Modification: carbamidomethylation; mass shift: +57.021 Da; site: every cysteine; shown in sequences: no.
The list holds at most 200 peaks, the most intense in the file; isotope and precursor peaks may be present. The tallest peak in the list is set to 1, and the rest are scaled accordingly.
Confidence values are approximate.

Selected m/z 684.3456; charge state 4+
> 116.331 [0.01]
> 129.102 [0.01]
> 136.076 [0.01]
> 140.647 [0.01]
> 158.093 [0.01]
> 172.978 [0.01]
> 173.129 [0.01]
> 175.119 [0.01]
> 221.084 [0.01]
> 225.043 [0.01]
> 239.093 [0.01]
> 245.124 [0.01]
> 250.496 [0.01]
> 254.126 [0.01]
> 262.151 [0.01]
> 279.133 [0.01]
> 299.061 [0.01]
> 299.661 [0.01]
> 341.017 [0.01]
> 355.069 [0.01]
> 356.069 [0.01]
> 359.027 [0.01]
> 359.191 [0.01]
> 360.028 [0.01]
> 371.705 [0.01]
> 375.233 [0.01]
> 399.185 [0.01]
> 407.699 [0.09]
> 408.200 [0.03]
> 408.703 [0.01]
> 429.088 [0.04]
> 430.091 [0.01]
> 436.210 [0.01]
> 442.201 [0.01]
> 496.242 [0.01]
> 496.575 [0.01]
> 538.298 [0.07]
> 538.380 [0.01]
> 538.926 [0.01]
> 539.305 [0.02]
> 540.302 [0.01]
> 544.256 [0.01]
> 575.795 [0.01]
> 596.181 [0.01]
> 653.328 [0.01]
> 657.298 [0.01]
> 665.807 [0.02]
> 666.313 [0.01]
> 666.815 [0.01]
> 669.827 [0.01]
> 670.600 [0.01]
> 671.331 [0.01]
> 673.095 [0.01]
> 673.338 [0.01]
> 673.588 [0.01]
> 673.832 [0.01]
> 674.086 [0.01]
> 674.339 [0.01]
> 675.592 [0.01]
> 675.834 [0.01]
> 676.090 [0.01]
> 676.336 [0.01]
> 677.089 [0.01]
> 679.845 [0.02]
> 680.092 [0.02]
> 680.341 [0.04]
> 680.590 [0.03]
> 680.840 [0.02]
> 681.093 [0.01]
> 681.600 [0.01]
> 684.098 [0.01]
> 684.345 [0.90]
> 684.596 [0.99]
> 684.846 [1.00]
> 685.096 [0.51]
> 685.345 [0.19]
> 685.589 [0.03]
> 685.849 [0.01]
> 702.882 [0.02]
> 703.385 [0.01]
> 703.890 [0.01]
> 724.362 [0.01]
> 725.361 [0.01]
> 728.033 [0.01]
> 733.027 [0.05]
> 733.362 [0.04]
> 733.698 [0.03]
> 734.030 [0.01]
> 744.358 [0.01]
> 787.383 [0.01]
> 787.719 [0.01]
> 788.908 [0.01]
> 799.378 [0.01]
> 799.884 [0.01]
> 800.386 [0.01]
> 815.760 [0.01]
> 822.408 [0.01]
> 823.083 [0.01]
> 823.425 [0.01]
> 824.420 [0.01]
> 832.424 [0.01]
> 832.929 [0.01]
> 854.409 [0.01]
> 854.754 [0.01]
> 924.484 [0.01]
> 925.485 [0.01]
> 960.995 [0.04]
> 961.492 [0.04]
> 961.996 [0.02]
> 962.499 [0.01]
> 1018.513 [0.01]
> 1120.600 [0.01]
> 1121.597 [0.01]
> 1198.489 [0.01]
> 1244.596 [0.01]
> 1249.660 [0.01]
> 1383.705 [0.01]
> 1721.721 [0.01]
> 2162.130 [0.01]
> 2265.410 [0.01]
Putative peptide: NRGNRTDGSISGDRQPVTVADYISR [confident]
Molecular formula: C111H184N40O41; Calculated mass: 2733.3543 Da; Precursor mass error: -0.4 ppm; Share of listed intensity explained: 90%; Protein's organism: Homo sapiens; Precursor neutral mass: 2733.353 Da
Fragment assignments: 136.076 is immonium Y, 158.093 is y(1)-NH3, 175.119 is y(1), 245.124 is y(2)-NH3, 254.126 is b(2)-NH3, 262.151 is y(2), 299.661 is b(5)++, 375.233 is y(3), 399.185 is b(7)-NH3++, 407.699 is b(7)++, 408.200 is b(7)++ isotope, 408.703 is b(7)++ 2nd isotope, 436.210 is b(8)++, 496.242 is b(14)+++, 496.575 is b(14)+++ isotope, 538.298 is y(4), 538.926 is b(15)+++, 539.305 is y(4) isotope, 653.328 is y(5), 657.298 is b(13)-NH3++, 665.807 is b(13)++, 666.313 is b(13)++ isotope, 666.815 is b(13)++ 2nd isotope, 679.845 is p-H2O++++, 680.092 is p-NH3++++, 680.341 is p-NH3++++ isotope, 680.590 is p-NH3++++ 2nd isotope, 680.840 is p-NH3++++ 3rd isotope, 684.345 is p++++, 684.596 is p++++ isotope, 684.846 is p++++ 2nd isotope, 685.096 is p++++ 3rd isotope, 702.882 is y(12)++, 703.385 is y(12)++ isotope, 703.890 is y(12)++ 2nd isotope, 724.362 is y(6), 725.361 is y(6) isotope, 733.027 is b(21)+++, 733.362 is b(21)+++ isotope, 733.698 is b(21)+++ 2nd isotope, 734.030 is b(21)+++ 3rd isotope, 787.383 is b(22)+++, 787.719 is b(22)+++ isotope, 788.908 is y(14)++, 799.378 is b(15)-NH3++, 799.884 is b(15)-NH3++ isotope, 800.386 is b(15)-NH3++ 2nd isotope, 823.425 is y(7), 832.424 is y(15)++, 832.929 is y(15)++ isotope, 924.484 is y(8), 925.485 is y(8) isotope, 960.995 is y(18)++, 961.492 is y(18)++ isotope, 961.996 is y(18)++ 2nd isotope, 962.499 is y(18)++ 3rd isotope, 1018.513 is y(19)++, 1120.600 is y(10), 1121.597 is y(10) isotope

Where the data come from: organism=Homo sapiens. Digestion of the proteins employed trypsin. Fragmentation was done with HCD.